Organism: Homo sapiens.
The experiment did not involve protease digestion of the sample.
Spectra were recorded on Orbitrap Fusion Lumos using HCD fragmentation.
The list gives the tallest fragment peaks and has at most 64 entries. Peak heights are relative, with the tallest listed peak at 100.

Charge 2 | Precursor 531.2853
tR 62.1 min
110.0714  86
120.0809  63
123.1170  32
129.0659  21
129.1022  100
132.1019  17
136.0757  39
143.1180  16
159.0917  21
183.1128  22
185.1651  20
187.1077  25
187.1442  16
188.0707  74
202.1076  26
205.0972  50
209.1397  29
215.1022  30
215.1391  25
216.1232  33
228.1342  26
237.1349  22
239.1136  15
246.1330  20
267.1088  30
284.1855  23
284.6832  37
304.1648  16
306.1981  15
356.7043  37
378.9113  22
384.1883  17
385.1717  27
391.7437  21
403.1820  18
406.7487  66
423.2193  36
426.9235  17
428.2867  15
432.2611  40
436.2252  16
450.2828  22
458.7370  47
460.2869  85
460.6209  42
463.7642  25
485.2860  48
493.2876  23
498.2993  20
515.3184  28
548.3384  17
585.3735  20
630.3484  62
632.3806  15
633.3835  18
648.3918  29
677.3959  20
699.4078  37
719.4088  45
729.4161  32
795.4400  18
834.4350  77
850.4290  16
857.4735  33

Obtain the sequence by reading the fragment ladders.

Neutral mass 1060.556 Da (precursor m/z 531.2853, 2+).

With water plus a proton (19.018) as the starting point, the y ladder from the C-terminus reads:
y1 205.0972: +186.0794 = W
y2 304.1648: +99.0676 = V
y3 432.2611: +128.0963 = K
y5 632.3806: +200.1195 = a gap that could be L/I + S, or T + V
y6 719.4088: +87.0282 = S
y7 834.4350: +115.0262 = D
The last y ion falls 227.13 short of MH+, which corresponds to a gap that could be A + R, or L/I + N, or Q + V

From a start of one proton (1.007), the b ions read from the N-terminal end:
b(n) 129.0659: +128.0586 = a gap that could be Q, or A + G
b(n) 228.1342: +99.0683 = V
b(n) 857.4735: +629.3393 = an unread stretch
What is left from the last b ion to MH+ less water: 186.08 = W

Together the steps give [128.0586]VDS[200.1195]KVW, with each open stretch written as its mass.

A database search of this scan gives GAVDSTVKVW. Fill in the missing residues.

GA accounts for the 128.0586 gap (calc. 128.059).
TV accounts for the 200.1195 gap (calc. 200.116).
The whole peptide comes to 1060.555 Da, against 1060.556 measured.

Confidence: 0.99
Ions assigned:
y(1) +W 205.10
y(2) +V 304.16
y(3) +K 432.26
y(5) +TV 632.38
y(6) +S 719.41
y(7) +D 834.44
b(2) +GA 129.07
b(3) +V 228.13
b(9) 857.47
imm W 159.09